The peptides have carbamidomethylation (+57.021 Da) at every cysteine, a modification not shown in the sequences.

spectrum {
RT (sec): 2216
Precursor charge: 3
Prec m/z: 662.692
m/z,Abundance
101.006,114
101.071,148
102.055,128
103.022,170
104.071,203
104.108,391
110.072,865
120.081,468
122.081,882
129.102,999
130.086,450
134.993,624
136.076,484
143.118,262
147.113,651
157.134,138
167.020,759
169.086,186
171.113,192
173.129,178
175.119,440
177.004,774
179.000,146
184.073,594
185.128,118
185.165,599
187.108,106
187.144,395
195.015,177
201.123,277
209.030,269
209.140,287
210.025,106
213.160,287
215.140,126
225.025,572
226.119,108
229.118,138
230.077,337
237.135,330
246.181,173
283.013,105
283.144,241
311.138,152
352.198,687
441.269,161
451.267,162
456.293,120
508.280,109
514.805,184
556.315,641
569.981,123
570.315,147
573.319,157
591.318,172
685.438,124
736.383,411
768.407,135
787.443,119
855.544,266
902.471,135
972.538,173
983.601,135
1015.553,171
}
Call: TLHVIDTGIGM[Oxidation]TKEDLVK
Confidence: very likely, 90%
Formula: C86H148N22O29S
Calculated monoisotopic mass: 1985.0503 Da
Bond coverage: 5 of 17
Measured neutral mass: 1985.054 Da
Order not fixed by the main ion series: T1-L2, I5-L16
Interpreted peaks: Imm-E 102.06 | Imm-H 110.07 | y1-H2O 129.10 | y1-NH3 130.09 | y1 147.11 | a2 187.14 | b2 215.14 | y2 246.18 | b3 352.20 | b4 451.27 | y16+++ 591.32 | y14++ 768.41 | y9-CH4SO 972.54

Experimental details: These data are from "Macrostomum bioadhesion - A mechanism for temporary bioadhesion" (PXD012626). Sample from Macrostomum lignano. Recorded for this sample: strain: DV1. The proteins underwent trypsin digestion. The spectra come from Q Exactive, and fragmentation was by HCD.